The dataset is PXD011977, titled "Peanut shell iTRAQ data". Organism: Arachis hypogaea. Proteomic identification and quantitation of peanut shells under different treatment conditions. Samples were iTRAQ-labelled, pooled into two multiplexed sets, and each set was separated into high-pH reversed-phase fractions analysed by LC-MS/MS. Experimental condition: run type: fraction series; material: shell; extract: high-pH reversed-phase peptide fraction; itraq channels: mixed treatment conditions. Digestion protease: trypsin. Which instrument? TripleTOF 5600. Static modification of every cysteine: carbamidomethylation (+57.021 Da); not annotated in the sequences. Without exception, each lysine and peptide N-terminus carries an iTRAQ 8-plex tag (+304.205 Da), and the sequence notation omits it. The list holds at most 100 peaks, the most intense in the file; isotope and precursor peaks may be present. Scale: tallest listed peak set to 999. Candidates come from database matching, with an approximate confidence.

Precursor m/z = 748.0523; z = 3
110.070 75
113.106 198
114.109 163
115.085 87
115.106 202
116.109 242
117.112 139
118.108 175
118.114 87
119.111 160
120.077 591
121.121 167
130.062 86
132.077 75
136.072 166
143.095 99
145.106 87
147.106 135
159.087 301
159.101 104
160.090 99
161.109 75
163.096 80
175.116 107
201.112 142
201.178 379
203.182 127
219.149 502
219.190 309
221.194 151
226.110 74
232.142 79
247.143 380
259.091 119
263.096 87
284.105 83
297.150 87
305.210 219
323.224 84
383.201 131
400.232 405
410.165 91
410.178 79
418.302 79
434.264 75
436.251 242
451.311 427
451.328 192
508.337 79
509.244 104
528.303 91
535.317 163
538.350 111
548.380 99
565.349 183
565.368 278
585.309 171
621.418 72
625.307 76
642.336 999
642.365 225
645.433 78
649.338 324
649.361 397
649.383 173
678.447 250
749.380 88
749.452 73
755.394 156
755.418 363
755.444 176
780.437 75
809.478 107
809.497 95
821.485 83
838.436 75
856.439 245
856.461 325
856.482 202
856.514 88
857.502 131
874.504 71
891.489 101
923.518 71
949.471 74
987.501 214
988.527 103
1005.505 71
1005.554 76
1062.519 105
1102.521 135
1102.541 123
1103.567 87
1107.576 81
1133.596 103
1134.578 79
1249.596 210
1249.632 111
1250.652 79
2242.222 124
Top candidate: MVNPQMGAWNMINK
Conf.: firm
Competing matches: none
Modifications: only the fixed ones | Molecular formula: C84[13C]14H160N26[15N]2O25S3 | Theoretical neutral mass: 2241.1682 Da | Mass error: -14.8 ppm | Matched intensity: 27% | Bonds covered: 10 of 13 | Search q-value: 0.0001
Annotated peaks: 451.311 (y1); 649.361 (b3); 856.461 (b5-H2O); 565.368 (y2); 678.447 (y3); 436.251 (b1); 116.109 (reporter); 305.210 (whole tag); 987.501 (b6-H2O); 115.106 (reporter); 113.106 (reporter); 118.108 (reporter); 121.121 (reporter); 535.317 (b2); 114.109 (reporter); 119.111 (reporter); 117.112 (reporter); 809.478 (y4); 1062.519 (b7); 118.114 (reporter); 1005.505 (b6); 923.518 (y5)